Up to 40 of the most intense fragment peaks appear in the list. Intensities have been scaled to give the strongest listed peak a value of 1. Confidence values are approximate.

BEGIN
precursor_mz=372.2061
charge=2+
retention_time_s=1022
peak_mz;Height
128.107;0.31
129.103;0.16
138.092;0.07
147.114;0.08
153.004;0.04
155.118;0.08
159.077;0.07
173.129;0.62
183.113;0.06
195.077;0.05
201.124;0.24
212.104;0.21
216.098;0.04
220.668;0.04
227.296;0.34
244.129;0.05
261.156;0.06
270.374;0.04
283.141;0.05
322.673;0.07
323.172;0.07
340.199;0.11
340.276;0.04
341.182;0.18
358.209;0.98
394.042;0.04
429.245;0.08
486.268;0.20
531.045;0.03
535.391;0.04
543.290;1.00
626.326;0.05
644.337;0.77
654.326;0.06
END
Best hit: VTGGAPNK - 0.99
Modified residues: none; Molecular formula: C31H54N10O11; Mass error: +0.4 ppm; Share of listed intensity explained: 80%; Bond coverage: 7 of 7; Observed mass: 742.398 Da; Order not fixed by the main ion series: none
Annotation: 129.103 = y1-H2O+; 147.114 = y1+; 159.077 = internal-TG; 173.129 = a2+; 183.113 = b2-H2O+; 201.124 = b2+; 212.104 = internal-PN; 216.098 = internal-TGG; 244.129 = y2-NH3+; 261.156 = y2+; 283.141 = internal-APN; 322.673 = y7++; 340.199 = y3-H2O+; 341.182 = y3-NH3+; 358.209 = y3+; 429.245 = y4+; 486.268 = y5+; 543.290 = y6+; 626.326 = y7-H2O+; 644.337 = y7+

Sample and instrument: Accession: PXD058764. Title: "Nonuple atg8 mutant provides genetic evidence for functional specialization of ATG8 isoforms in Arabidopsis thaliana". Species: Arabidopsis thaliana. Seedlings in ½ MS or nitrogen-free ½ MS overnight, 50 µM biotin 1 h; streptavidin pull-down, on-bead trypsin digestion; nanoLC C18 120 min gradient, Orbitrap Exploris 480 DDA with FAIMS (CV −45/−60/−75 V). Recorded for this sample: strain: Col-0; material: seedlings, 7-day-old; extract: streptavidin pull-down of biotinylated proteins, on-bead trypsin digest. Protease: trypsin. Instrument: Orbitrap Exploris 480 (fragmentation by HCD).